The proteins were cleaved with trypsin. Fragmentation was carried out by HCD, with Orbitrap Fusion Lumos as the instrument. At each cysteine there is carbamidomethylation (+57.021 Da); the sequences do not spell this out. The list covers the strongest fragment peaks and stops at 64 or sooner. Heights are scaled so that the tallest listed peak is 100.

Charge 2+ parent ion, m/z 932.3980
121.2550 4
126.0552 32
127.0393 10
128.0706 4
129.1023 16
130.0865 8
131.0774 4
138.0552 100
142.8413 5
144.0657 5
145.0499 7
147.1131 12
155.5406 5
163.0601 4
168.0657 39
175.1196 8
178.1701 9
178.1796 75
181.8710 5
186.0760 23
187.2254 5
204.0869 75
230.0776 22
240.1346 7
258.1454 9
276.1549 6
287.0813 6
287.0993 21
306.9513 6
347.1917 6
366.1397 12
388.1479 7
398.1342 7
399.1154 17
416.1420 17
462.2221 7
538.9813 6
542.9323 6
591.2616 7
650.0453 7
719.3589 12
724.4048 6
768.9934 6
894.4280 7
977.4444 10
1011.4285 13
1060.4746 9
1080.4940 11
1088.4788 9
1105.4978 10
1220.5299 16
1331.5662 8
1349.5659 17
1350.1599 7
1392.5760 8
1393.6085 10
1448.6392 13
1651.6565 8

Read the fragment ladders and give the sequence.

Given a precursor m/z of 932.3980 and a charge of 2+, the neutral mass equals 1862.781 Da.

Here is the y series, read from the C-terminus and starting from water plus a proton (19.018):
y1 147.1131: +128.0953 = K
y2 276.1549: +129.0418 = E
y3 347.1917: +71.0368 = A
y4 462.2221: +115.0304 = D
y5 591.2616: +129.0395 = E
y6 719.3589: +128.0973 = K
y8 977.4444: +258.0855 = a gap consistent with E + E
y9 1105.4978: +128.0534 = Q
y10 1220.5299: +115.0321 = D
y11 1349.5659: +129.0360 = E
y12 1448.6392: +99.0733 = V
From: last y ion; to: whole peptide (MH+); difference: 415.15 = a stretch that the mass alone does not identify

b ladder, read from the N-terminal end, beginning with a proton (1.007):
b2 230.0776: +229.0703 = tentatively D + N, order unknown
b3 287.0993: +57.0217 = G
b4 416.1420: +129.0427 = E

Combined: <229.0703>GEVEDQ<258.0855>KEDAEK. These steps give only the mass of each gap.

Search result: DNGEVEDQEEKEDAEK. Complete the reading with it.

229.0703 = DN (calculated 229.070)
258.0855 = EE (calculated 258.085)
Its calculated mass is 1862.765 Da, and the precursor gives 1862.781.

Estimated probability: 99%
Peak identities:
- 129.1023: y1-H2O
- 130.0865: y1-NH3
- 147.1131: y1
- 230.0776: b2
- 258.1454: y2-H2O
- 276.1549: y2
- 287.0993: b3
- 347.1917: y3
- 388.1479: a4
- 398.1342: b4-H2O
- 399.1154: b4-NH3
- 416.1420: b4
- 462.2221: y4
- 591.2616: y5
- 719.3589: y6
- 977.4444: y8
- 1088.4788: y9-NH3
- 1105.4978: y9
- 1220.5299: y10
- 1331.5662: y11-H2O
- 1349.5659: y11
- 1448.6392: y12